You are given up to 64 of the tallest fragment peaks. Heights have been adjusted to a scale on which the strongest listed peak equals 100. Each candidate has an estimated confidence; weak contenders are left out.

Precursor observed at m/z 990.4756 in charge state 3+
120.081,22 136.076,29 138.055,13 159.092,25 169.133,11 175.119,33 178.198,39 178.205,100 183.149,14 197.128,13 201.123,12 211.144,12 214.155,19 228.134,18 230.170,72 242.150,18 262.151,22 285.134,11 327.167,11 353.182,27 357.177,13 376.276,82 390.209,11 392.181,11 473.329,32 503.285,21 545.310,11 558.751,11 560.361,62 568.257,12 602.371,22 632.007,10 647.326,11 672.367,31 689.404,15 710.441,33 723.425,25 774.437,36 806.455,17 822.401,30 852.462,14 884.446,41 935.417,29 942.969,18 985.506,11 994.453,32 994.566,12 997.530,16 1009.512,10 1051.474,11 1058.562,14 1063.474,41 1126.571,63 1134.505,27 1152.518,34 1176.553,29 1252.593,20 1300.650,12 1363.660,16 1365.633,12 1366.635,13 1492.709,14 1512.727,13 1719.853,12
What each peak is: 120.081 (imm. F); 159.092 (imm. W); 175.119 (y1); 230.170 (tag ion); 262.151 (y2); 357.177 (internal NLE); 390.209 (y3); 503.285 (b2); 647.326 (y5); 822.401 (b5); 935.417 (y7); 994.453 (b7); 1051.474 (b8); 1063.474 (y8); 1134.505 (b9-H2O); 1152.518 (b9); 1176.553 (y9); 1365.633 (b11); 1366.635 (b11 M+1)
Proposed peptides:
1. [TMT6plex]-IC[Carbamidomethyl]FGDGDGTVNLESVLQC[Carbamidomethyl]QAWQSR	99%
Calculated monoisotopic mass: 2968.4010 Da | Precursor error: +1.3 ppm | Share of listed intensity explained: 32% | Bonds covered: 13 of 23 | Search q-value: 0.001 | Protein match: Lysosomal phospholipase A and acyltransferase (Pla2g15, Q8VEB4) | Residues: 354-377 | Order taken from the database: I1-C2, F3-D5, G6-D7, V10-N11, L12-V15, C18-Q19, A20-W21

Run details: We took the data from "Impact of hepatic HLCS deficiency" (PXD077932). Origin (species): Mus musculus. Experimental condition: run type: fraction series; material: liver; genotype: Hlcs floxed; time: 24 h fasted; tmt mix: eGFP-injected control and iCre-injected Hlcs liver knockout; fraction: 7. Proteins were digested with trypsin. The mass spectrometer used was Orbitrap Fusion Lumos, with HCD as the fragmentation method.